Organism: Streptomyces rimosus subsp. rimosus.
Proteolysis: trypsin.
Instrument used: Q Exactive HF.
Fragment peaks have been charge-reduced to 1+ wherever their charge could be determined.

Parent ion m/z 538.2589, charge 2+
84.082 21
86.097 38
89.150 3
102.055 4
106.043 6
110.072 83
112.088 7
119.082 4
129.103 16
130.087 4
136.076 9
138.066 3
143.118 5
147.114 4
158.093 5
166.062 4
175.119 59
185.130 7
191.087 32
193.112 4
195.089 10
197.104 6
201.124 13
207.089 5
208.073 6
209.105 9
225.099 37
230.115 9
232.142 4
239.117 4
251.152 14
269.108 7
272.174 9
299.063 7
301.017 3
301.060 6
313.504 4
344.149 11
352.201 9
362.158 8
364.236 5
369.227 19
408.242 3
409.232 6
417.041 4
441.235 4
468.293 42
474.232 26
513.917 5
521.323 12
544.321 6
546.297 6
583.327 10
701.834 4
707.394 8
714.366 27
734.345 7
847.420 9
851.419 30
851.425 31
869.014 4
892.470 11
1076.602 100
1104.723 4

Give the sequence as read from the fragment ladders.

In neutral form, the 2+ precursor at m/z 538.2589 has a mass of 1074.503 Da.

y-ion ladder, read starting at the C-terminus, from H2O plus a proton (19.018):
y1 175.119: +156.101 = R
y2 272.174: +97.055 = P
y3 369.227: +97.053 = P
y4 468.293: +99.066 = V
y5 583.327: +115.034 = D
y6 714.366: +131.039 = M
y7 851.419: +137.053 = H
Delta mass, final y ion to intact peptide (MH+): 224.09 = a gap that fits H + S (order open)

b-ion ladder, read starting at the N-terminus, from a single proton (1.007):
b2 225.099: +224.092 = a gap that fits H + S (order open)
b3 362.158: +137.059 = H

Reading, N- to C-terminus: <224.092>HMDVPPR (unresolved stretches are given as masses).

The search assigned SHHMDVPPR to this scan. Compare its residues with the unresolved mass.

224.092: SH, 224.091 by calculation
Peptide mass: 1074.503 Da (calculated).

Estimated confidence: confident
Peak assignments:
m/z 110.072: immonium H
m/z 112.088: immonium R-NH3
m/z 158.093: y1-NH3
m/z 175.119: y1
m/z 197.104: a2
m/z 207.089: b2-H2O
m/z 225.099: b2
m/z 269.108: int HM
m/z 272.174: y2
m/z 344.149: b3-H2O
m/z 352.201: y3-NH3
m/z 362.158: b3
m/z 369.227: y3
m/z 468.293: y4
m/z 583.327: y5
m/z 714.366: y6
m/z 851.419: y7